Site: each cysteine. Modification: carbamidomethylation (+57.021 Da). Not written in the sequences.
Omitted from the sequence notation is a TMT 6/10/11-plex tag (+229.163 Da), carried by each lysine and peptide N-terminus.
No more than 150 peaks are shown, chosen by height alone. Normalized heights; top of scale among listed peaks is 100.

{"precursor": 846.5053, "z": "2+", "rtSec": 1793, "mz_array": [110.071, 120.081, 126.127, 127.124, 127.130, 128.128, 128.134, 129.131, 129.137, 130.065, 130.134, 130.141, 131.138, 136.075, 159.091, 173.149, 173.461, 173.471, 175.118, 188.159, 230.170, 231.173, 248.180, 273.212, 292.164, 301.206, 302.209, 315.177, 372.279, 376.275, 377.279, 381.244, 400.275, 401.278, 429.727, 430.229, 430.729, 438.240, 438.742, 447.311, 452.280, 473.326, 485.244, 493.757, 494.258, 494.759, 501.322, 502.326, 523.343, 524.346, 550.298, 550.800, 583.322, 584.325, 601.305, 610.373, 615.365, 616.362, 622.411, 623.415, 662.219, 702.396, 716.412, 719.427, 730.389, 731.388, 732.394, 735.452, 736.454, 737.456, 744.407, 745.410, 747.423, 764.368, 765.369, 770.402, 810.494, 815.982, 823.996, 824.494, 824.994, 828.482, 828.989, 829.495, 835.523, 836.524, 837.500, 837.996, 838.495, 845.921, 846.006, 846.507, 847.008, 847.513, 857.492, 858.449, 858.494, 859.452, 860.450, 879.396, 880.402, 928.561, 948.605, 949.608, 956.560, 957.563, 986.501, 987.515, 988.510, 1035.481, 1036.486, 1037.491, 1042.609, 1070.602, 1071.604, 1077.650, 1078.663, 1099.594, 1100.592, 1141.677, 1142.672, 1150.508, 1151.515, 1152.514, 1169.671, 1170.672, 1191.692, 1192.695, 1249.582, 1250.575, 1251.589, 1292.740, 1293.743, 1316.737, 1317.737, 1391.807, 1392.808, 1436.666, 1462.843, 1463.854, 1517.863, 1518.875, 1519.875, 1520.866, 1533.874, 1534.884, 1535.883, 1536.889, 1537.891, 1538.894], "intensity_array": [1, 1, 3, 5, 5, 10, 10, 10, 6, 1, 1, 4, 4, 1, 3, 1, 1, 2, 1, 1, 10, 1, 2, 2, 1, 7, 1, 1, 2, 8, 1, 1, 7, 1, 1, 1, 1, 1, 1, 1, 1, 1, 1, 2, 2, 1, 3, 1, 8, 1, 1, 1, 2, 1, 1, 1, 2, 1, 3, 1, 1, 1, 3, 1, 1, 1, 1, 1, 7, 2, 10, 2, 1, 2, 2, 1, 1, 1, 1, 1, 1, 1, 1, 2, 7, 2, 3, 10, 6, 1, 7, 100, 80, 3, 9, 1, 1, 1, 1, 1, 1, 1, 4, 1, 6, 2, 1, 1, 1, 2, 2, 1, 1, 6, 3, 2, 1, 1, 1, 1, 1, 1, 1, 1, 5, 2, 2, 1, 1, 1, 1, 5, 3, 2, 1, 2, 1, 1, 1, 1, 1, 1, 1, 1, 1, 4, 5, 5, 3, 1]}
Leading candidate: AVTNEIVNVFK
Reliability: almost certain, 99%
Chemical formula: C72[13C]8H132N16[15N]2O21
Calculated mass: 1691.0024 Da
Source protein: Lon protease homolog, mitochondrial (PIM1, G0S8D7)
Protein positions: 372-382
Protein's organism: Chaetomium thermophilum
Observed mass: 1690.996 Da
Order taken from the database: none
Ions assigned: immonium F (120.081); reporter (126.127); reporter (127.124); reporter (127.130); reporter (128.128); reporter (128.134); reporter (129.131); reporter (129.137); reporter (130.134); reporter (130.141); reporter (131.138); tag ion (230.170); tag ion iso1 (231.173); a1 (273.212); b1 (301.206); b1 iso1 (302.209); a2 (372.279); y1 (376.275); y1 iso1 (377.279); b2 (400.275); b2 iso1 (401.278); a3 (473.326); b3 (501.322); b3 iso1 (502.326); y2 (523.343); y2 iso1 (524.346); b4 (615.365); y3 (622.411); y3 iso1 (623.415); a5 (716.412); y4-NH3 (719.427); y4 (736.454); y4 iso1 (737.456); b5 (744.407); b5 iso1 (745.410); a6 (829.495); y5 (835.523); y5 iso1 (836.524); precursor-H2O^2 (837.500); precursor-NH3^2 (837.996); precursor-NH3^2 iso1 (838.495); precursor^2 (846.507); precursor^2 iso1 (847.008); precursor^2 iso2 (847.513); b6 (857.492); b6 iso1 (858.494); a7 (928.561); y6 (948.605); y6 iso1 (949.608); b7 (956.560); b7 iso1 (957.563); a8 (1042.609); b8 (1070.602); b8 iso1 (1071.604); y7 (1077.650); a9 (1141.677); a9 iso1 (1142.672); b9 (1169.671); b9 iso1 (1170.672); y8 (1191.692); y8 iso1 (1192.695); y9 (1292.740); y9 iso1 (1293.743); b10 (1316.737); b10 iso1 (1317.737); y10 (1391.807); y10 iso1 (1392.808)

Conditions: Organism: Thermochaetoides thermophila. Recorded for this sample: strain: CGMCC 3.17990; material: mycelium; medium: CCM medium; time: 3 days growth; temperature: 30, 50 and 55 °C mixed in one TMT set; fraction: 15. The protein sample was treated with trypsin for digestion. Fragmentation: HCD; instrument: Q Exactive Plus.